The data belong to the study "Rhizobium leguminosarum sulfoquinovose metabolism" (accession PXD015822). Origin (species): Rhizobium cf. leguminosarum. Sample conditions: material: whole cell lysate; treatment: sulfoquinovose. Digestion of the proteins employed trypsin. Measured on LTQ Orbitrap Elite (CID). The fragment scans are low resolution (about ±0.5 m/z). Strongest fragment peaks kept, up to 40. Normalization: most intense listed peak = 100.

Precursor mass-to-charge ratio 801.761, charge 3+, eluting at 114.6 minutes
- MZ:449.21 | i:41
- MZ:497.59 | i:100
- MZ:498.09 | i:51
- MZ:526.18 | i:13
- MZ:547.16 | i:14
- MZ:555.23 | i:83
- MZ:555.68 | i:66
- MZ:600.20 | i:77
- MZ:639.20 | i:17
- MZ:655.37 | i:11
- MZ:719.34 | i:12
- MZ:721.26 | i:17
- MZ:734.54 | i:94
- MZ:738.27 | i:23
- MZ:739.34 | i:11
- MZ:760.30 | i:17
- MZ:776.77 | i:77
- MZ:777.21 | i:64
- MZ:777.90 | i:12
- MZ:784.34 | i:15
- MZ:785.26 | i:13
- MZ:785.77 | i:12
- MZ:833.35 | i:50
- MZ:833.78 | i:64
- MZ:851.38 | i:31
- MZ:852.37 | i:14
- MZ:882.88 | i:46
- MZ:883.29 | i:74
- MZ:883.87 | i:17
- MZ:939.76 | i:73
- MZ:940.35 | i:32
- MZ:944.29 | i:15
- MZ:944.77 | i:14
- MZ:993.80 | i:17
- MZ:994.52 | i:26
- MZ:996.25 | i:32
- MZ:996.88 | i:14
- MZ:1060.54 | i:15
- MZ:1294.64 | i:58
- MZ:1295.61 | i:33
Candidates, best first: {"DSPLLLVLDQVTDPHNVGAIMR": 0.99}
Monoisotopic mass: 2402.2628 Da
Share of listed intensity explained: 57%
Peak labels: y8²⁺ 449.21; b5 526.18; y5 547.16; y10²⁺ 555.23; b6 639.20; y12²⁺ 655.37; y13²⁺ 719.34; b7-NH3 721.26; y20³⁺ 734.54; b7 738.27; b7 iso1 739.34; y7 760.30; y14²⁺ 776.77; y15²⁺ 833.78; b8 851.38; b8 iso1 852.37; y16²⁺ 883.29; y17²⁺ 939.76; y9 994.52; y18²⁺ 996.25; b12 1294.64; b12 iso1 1295.61